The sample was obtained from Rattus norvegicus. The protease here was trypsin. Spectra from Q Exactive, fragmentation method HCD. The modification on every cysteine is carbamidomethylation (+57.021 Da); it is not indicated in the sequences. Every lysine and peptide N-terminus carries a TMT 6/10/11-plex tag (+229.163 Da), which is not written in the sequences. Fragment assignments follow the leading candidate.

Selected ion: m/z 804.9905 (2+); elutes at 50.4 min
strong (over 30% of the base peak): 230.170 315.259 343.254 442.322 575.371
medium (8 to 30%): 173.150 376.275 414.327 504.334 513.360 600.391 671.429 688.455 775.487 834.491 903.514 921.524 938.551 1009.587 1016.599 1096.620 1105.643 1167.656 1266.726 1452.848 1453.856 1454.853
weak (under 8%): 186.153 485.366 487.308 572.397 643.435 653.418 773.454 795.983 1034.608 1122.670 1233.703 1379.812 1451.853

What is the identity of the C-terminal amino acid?
Lysine (K)

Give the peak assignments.
  376.275 y1
  504.334 y2
  575.371 y3
  688.455 y4
  775.487 y5
  938.551 y6
  1009.587 y7
  1096.620 y8
  1167.656 y9
  1266.726 y10
  343.254 b1
  442.322 b2
  513.360 b3
  600.391 b4
  671.429 b5
  834.491 b6
  921.524 b7
  1034.608 b8
  1105.643 b9
  1233.703 b10
  487.308 y2-NH3
  653.418 b5-H2O
  903.514 b7-H2O
  1016.599 b8-H2O
  315.259 a1
  414.327 a2
  485.366 a3
  572.397 a4
  643.435 a5
  795.983 precursor-H2O^2
  230.170 intact tag

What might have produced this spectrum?
LVASAYSIAQK
Assignment confidence: firm, 99%

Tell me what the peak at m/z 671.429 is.
m/z 671.429: b5, the first 5 residues (LVASA), charge 1+.

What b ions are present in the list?
b1, b2, b3, b4, b5, b6, b7, b8, b9 and b10.

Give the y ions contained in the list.
y1, y2, y3, y4, y5, y6, y7, y8, y9 and y10.

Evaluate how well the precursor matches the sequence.
From the calculated m/z, 804.9899, an error of +0.8 ppm follows.